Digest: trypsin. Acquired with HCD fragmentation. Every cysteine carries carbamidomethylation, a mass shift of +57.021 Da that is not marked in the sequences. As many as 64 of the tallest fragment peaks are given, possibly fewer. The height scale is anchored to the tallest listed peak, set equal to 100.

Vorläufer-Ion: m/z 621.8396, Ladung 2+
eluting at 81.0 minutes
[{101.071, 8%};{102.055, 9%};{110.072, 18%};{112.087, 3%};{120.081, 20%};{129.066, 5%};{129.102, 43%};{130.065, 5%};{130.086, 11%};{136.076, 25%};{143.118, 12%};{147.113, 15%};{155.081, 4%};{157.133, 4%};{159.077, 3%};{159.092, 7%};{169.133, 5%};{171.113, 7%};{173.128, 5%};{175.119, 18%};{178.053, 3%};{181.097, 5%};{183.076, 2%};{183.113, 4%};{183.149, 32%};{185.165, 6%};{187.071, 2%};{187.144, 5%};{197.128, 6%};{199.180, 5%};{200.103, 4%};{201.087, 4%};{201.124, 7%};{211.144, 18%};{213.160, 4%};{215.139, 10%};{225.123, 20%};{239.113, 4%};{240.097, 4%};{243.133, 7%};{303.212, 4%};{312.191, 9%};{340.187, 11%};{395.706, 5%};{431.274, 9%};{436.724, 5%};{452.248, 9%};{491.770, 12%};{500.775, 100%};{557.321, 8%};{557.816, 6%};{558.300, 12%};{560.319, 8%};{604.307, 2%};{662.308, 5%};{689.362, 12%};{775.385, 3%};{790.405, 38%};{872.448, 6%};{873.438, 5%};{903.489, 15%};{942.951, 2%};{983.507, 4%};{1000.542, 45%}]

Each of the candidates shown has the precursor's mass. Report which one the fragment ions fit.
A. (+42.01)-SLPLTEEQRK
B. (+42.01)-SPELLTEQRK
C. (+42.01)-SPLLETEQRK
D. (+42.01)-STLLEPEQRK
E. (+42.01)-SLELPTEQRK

Best fit: A

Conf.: 0.99
Ion assignments: 101.071 immonium Q; 102.055 a1; 112.087 immonium R-17; 129.102 y1-18; 130.086 y1-17; 147.113 y1; 183.149 LP-28 internal; 211.144 LP internal; 215.139 a2; 225.123 b2-18; 243.133 b2; 303.212 y2; 312.191 a3; 340.187 b3; 395.706 y6^2+; 431.274 y3; 452.248 y7^2+; 491.770 y8-18^2+; 500.775 y8^2+; 557.321 y9^2+; 560.319 y4; 689.362 y5; 790.405 y6; 903.489 y7; 983.507 y8-17; 1000.542 y8